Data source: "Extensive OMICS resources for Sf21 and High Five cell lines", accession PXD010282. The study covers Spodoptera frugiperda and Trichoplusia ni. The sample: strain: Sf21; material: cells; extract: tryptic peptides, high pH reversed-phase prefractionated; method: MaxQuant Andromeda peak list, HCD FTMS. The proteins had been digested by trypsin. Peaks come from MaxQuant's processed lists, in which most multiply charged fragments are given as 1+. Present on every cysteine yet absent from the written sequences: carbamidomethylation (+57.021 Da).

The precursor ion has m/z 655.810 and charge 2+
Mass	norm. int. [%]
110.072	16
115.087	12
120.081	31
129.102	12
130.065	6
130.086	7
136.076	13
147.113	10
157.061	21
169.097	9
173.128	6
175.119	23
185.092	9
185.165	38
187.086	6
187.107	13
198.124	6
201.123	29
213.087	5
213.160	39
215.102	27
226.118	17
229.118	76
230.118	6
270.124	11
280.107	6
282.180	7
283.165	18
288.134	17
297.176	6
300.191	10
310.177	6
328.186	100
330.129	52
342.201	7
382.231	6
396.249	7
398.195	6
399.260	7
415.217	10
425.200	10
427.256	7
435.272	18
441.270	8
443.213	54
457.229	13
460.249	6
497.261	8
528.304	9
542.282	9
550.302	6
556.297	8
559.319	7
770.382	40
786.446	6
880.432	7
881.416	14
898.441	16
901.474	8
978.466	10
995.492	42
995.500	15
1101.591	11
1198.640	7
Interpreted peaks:
ion	m/z
y1	175.12
y3	435.27
y4	550.30
y6	770.38
y7	898.44
y8	995.49
y7-H2O	880.43
y7-NH3	881.42
y8-NH3	978.47
a2	288.13
Imm-F	120.08
Imm-Y	136.08
Assignment: EWPQGYDLFR - 99%
Mods: none
Chemical formula: C62H83N15O17
Intensity explained: 22%